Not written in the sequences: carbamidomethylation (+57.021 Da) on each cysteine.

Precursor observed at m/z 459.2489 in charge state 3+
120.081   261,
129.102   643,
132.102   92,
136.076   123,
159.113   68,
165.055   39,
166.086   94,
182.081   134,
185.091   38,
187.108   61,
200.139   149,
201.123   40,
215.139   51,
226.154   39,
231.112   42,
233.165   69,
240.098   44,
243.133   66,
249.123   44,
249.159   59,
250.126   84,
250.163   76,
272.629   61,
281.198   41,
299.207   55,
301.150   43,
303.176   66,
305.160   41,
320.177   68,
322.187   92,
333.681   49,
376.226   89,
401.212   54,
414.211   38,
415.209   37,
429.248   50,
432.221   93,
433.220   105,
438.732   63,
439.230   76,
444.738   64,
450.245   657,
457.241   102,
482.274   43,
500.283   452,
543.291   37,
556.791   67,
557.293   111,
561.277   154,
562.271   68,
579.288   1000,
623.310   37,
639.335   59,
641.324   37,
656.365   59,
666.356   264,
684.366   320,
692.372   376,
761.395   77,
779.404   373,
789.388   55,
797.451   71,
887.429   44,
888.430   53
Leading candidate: AKVSGGPSLEQRF
Est. probability: 99%
PTMs: none | Elemental formula: C60H98N18O19 | Intensity explained: 64% | Backbone bonds with an ion: 9 of 12 | Source protein: Eukaryotic translation initiation factor 3 subunit L (EIF3L, Q9Y262) | Location: 142-154
What each peak is: 120.081 = F immonium, 159.113 = int. VS-CO, 166.086 = y1, 185.091 = int. PS, 187.108 = int. VS, 200.139 = b2, 201.123 = int. SL, 215.139 = int. LE-CO, 243.133 = int. LE, 281.198 = b3-H2O, 299.207 = b3, 301.150 = int. VSGG, 305.160 = y2-NH3, 322.187 = y2, 333.681 = b8-H2O(2+), 414.211 = int. EQR, 433.220 = y3-NH3, 438.732 = y7(2+), 450.245 = y3, 482.274 = b6-H2O, 500.283 = b6, 561.277 = y4-H2O, 579.288 = y4, 666.356 = b8-H2O, 684.366 = b8, 692.372 = y5, 761.395 = y6-H2O, 779.404 = y6, 797.451 = b9

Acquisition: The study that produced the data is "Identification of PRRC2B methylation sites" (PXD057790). Sample from Homo sapiens. The study asks whether arginines in the RG-rich regions of the human RNA-binding protein PRRC2B are methylated. HA-tagged PRRC2B was immunoprecipitated from transfected HEK 293T cells, digested with chymotrypsin and analysed by LC-MS/MS to map methylated arginines. Anti-HA immunoprecipitation from HEK 293T cells; S-trap digestion with chymotrypsin, reduction and alkylation, Oasis HLB cleanup; nanoAcquity nanoLC on Q Exactive Plus, DDA Top10; Proteome Discoverer search for arginine methylation. Conditions of this sample: strain: HEK 293T; extract: chymotrypsin digest. Enzyme: chymotrypsin. Fragmentation = HCD.